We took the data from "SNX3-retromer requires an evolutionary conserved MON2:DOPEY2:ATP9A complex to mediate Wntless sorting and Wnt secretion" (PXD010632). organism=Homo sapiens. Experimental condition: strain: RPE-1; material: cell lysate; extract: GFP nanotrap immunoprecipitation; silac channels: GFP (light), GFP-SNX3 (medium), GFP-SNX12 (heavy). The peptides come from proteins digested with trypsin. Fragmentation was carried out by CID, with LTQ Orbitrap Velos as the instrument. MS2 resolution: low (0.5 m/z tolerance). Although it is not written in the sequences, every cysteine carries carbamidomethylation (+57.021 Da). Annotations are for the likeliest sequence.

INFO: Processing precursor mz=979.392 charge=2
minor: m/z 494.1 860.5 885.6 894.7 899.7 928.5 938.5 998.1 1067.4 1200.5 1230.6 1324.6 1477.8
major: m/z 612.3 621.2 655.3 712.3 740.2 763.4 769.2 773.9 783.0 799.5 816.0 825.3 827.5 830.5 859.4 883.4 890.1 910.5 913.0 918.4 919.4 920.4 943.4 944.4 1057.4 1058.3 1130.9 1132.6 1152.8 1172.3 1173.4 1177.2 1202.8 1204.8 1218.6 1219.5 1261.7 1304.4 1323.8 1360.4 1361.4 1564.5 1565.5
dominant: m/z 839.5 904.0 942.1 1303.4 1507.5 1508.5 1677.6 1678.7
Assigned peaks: 655.3 y6, 740.2 b6, 1057.4 b9 +SDD, 1172.3 b10 +D, 1303.4 b11 +M, 1360.4 b12 +G, 1507.5 b13 +F, 1564.5 b14 +G, 783.0 b14^2, 1677.6 b15 +L, 839.5 b15^2, 913.0 b16^2 +F, 712.3 a6, 1058.3 b9 iso1, 1173.4 b10 iso1, 1304.4 b11 iso1, 1361.4 b12 iso1, 1508.5 b13 iso1, 1565.5 b14 iso1, 1678.7 b15 iso1
Best hit: K(+8)EESEESDDDMGFGLFD
Confidence in the match: 99%
Could also be: none
Chemical formula: C75[13C]6H116N16[15N]2O36S; Calculated mass: 1956.7662 Da; Share of listed intensity explained: 47%; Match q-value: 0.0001; Measured neutral mass: 1956.769 Da; Order not fixed by the main ion series: K1-E6, S7-D9